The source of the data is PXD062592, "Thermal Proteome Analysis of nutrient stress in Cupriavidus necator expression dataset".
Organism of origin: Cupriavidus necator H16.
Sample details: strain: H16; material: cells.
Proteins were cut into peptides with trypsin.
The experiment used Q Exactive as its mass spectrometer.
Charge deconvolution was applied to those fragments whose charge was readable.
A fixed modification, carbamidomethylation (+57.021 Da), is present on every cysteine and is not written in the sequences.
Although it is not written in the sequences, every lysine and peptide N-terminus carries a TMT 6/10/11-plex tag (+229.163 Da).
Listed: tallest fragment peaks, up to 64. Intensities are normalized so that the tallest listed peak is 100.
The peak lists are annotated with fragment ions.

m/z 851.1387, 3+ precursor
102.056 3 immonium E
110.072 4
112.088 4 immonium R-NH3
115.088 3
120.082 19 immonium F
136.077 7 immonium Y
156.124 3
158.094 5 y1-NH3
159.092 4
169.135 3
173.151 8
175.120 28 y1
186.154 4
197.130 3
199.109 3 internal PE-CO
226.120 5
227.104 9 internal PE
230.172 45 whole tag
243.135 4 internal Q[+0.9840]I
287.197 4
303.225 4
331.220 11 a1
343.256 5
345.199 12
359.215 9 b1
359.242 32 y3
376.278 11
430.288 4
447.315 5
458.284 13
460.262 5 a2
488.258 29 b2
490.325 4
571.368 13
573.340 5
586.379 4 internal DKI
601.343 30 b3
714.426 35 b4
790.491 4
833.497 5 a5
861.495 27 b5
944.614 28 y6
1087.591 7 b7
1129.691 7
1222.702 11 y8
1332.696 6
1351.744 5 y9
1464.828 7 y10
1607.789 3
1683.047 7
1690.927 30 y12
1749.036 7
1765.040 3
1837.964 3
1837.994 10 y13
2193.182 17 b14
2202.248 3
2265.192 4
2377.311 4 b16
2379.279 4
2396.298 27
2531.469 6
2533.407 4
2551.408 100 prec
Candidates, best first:
1. EQ[+0.9840]IIFPEIEYDKIDALR - 99%
PTMs: deamidation on Q2 | Monoisotopic mass: 2550.3987 Da | Precursor mass error: -1.7 ppm | Matched intensity: 72% | Organism: Cupriavidus necator | Stretches of unproven order: P6-E7, Y10-D11, K12-D14, A15-L16